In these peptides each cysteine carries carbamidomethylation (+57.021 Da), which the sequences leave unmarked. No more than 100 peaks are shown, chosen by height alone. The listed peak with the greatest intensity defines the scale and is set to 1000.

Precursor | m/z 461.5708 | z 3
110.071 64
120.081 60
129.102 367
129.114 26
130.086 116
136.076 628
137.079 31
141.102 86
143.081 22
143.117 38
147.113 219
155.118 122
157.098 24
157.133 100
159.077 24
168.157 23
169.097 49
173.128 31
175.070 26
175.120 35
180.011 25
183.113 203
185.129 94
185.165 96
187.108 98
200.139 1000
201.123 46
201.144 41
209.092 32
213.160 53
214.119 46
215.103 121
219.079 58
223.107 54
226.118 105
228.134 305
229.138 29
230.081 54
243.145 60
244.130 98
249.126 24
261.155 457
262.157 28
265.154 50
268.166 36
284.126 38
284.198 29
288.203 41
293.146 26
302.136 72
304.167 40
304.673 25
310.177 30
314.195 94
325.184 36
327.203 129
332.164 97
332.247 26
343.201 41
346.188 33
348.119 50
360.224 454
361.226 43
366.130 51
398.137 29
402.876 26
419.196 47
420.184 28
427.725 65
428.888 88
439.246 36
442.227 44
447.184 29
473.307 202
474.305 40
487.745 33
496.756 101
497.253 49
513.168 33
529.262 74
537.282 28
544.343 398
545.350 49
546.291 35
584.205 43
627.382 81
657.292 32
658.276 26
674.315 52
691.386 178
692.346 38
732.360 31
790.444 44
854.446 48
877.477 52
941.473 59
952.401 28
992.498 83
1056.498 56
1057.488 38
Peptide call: NLVDSYM(ox)AIVNK, confident
Elemental formula: C60H99N15O20S | Calculated mass: 1381.6912 Da | Precursor mass error: -0.4 ppm | Backbone bonds with an ion: 10 of 11 | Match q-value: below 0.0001 | Precursor neutral mass: 1381.691 Da | Order not shown by the fragments: N1-L2
Fragment matches: 147.113 [y1], 261.155 [y2], 360.224 [y3], 473.307 [y4], 544.343 [y5], 691.386 [y6], 346.188 [y6^2+], 854.446 [y7], 427.725 [y7^2+], 941.473 [y8], 1056.498 [y9], 228.134 [b2], 327.203 [b3], 442.227 [b4], 529.262 [b5], 129.102 [y1-H2O], 130.086 [y1-NH3], 243.145 [y2-H2O], 244.130 [y2-NH3], 343.201 [y3-NH3], 627.382 [y6-CH4SO], 314.195 [y6-CH4SO^2+], 790.444 [y7-CH4SO], 877.477 [y8-CH4SO], 992.498 [y9-CH4SO], 310.177 [b3-NH3], 674.315 [b6-H2O], 200.139 [a2], 157.133 [int. AI-CO], 185.129 [int. AI], 185.165 [int. LV-CO], 187.108 [int. VD-CO], 213.160 [int. LV], 214.119 [int. VN], 215.103 [int. VD], 219.079 [int. M(ox)A], 284.126 [int. VDS-H2O], 284.198 [int. AIV], 302.136 [int. VDS], 332.164 [int. M(ox)AI], 348.119 [int. DSY-H2O], 366.130 [int. DSY], 398.137 [int. SYM(ox)], 513.168 [int. DSYM(ox)], 136.076 [immonium Y], 137.079 [immonium Y 13C], 201.144 [a2 13C], 229.138 [b2 13C], 262.157 [y2 13C], 361.226 [y3 13C], 545.350 [y5 13C]

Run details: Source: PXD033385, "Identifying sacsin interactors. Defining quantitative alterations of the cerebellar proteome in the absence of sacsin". Species listed for the study: Homo sapiens and Mus musculus. Experimental condition: strain: C57BL/6; material: cerebellum; genotype: Sacs knockout; extract: whole tissue lysate (8 M urea); method: Orbitrap Exploris 480. Peptides were produced with trypsin as the protease. Fragmentation = HCD.